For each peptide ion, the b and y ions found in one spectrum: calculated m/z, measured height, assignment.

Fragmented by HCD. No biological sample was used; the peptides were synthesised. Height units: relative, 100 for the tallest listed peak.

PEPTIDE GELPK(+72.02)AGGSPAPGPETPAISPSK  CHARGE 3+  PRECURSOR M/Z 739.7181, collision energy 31
```
1134.579,"100" (b12)
699.404,"58" (y7)
590.814,"58" (y12(2+))
418.230,"47" (y4)
147.113,"46" (y1)
1180.621,"39" (y12)
513.777,"34" (y10(2+))
1083.568,"33" (y11)
234.145,"30" (y2)
187.071,"30" (b2)
800.451,"23" (y8)
1026.547,"22" (y10)
331.198,"22" (y3)
1037.526,"18" (b11)
350.205,"15" (y7(2+))
929.494,"15" (y9)
397.208,"15" (b4)
869.436,"14" (b9)
1191.600,"11" (b13)
709.352,"10" (b15(2+))
668.361,"9" (b6)
674.859,"9" (y14(2+))
602.351,"9" (y6)
782.404,"8" (b8)
959.499,"6" (y20(2+))
966.489,"3" (b10)
531.314,"3" (y5)
400.729,"3" (y8(2+))
483.748,"2" (b10(2+))
1348.711,"2" (y14)
1492.764,"1" (y16)
```

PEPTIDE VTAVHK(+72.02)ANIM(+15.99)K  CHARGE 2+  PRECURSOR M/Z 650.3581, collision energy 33
```
929.487,"100" (y7)
893.484,"92" (b8)
294.148,"84" (y2)
465.247,"75" (y7(2+))
792.428,"64" (y6)
1006.568,"58" (b9)
272.160,"53" (b3)
592.312,"51" (y5)
708.404,"48" (b6)
600.824,"46" (y10(2+))
508.288,"42" (b5)
201.123,"38" (b2)
779.441,"36" (b7)
147.113,"36" (y1)
550.300,"35" (y9(2+))
514.781,"29" (y8(2+))
1099.593,"28" (y9)
407.232,"21" (y3)
521.275,"21" (y4)
447.246,"20" (b8(2+))
1028.556,"20" (y8)
503.788,"19" (b9(2+))
1153.603,"14" (b10)
371.229,"13" (b4)
1200.641,"7" (y10)
390.224,"3" (b7(2+))
```

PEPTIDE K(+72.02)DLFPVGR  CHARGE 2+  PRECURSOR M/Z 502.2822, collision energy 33
```
428.262,"100" (y4)
316.150,"56" (b2)
688.414,"55" (y6)
575.330,"48" (y5)
429.234,"47" (b3)
803.441,"43" (y7)
175.119,"21" (y1)
232.140,"7" (y2)
331.209,"4" (y3)
214.634,"3" (y4(2+))
```

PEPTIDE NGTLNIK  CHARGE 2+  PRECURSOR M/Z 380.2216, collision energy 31
```
487.324,"100" (y4)
147.113,"79" (y1)
374.240,"65" (y3)
645.393,"57" (y6)
588.372,"30" (y5)
172.072,"28" (b2)
260.197,"27" (y2)
500.246,"17" (b5)
273.119,"15" (b3)
244.166,"14" (y4(2+))
386.203,"10" (b4)
294.689,"3" (y5(2+))
613.330,"1" (b6)
```

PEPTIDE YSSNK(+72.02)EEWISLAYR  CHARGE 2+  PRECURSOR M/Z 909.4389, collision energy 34
```
175.119,"100" (y1)
338.182,"90" (y2)
1166.584,"59" (y9)
609.336,"44" (y5)
522.303,"32" (y4)
908.499,"27" (y7)
722.420,"20" (y6)
251.103,"13" (b2)
```

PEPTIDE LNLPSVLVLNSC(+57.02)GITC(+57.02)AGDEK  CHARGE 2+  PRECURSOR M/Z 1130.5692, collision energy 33
```
228.134,"100" (b2)
780.319,"63" (y7)
1424.615,"55" (y13)
1311.530,"39" (y12)
1197.487,"31" (y11)
679.272,"28" (y6)
950.425,"28" (y9)
341.218,"22" (b3)
1636.767,"22" (y15)
1523.683,"20" (y14)
448.204,"19" (y4)
519.241,"19" (y5)
276.155,"16" (y2)
737.456,"13" (b7)
624.372,"11" (b6)
1110.455,"10" (y10)
147.113,"9" (y1)
```